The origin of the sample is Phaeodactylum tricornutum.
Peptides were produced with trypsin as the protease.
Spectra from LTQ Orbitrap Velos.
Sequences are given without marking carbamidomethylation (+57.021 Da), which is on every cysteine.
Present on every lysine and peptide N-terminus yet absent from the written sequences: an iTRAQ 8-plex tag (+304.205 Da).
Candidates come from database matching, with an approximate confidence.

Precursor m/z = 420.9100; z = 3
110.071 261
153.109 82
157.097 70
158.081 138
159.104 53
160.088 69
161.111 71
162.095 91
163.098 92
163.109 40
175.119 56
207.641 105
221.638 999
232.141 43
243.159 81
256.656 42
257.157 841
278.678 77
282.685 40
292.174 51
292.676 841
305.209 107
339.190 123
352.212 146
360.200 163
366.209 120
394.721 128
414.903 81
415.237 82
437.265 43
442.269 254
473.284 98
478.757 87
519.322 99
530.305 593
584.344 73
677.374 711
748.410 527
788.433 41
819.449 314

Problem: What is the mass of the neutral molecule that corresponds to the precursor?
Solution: 1259.708 Da; that is (m/z − 1.00728) times 3.

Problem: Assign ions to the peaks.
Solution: y1+ +R at 175.119 | y2+ +G at 232.141 | y3+ +Q at 360.200 | y4+ +I at 473.284 | y5+ +G at 530.305 | y6+ +F at 677.374 | y6++ at 339.190 | y7+ +A at 748.410 | y8+ +A at 819.449 | b1+ +H at 442.269 | b1++ at 221.638 | b2++ +A at 257.157 | b3+ +A at 584.344 | b3++ at 292.676 | b4++ +F at 366.209 | b5+ +G at 788.433 | b5++ at 394.721 | precursor-H2O+++ at 414.903 | precursor-NH3+++ at 415.237 | H immonium at 110.071

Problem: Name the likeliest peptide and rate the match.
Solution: HAAFGIQGR
Probability: 99%
Also possible: n/a

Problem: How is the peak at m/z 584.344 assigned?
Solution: m/z 584.344 is identified as b3+, representing the first 3 residues (HAA), charge 1+.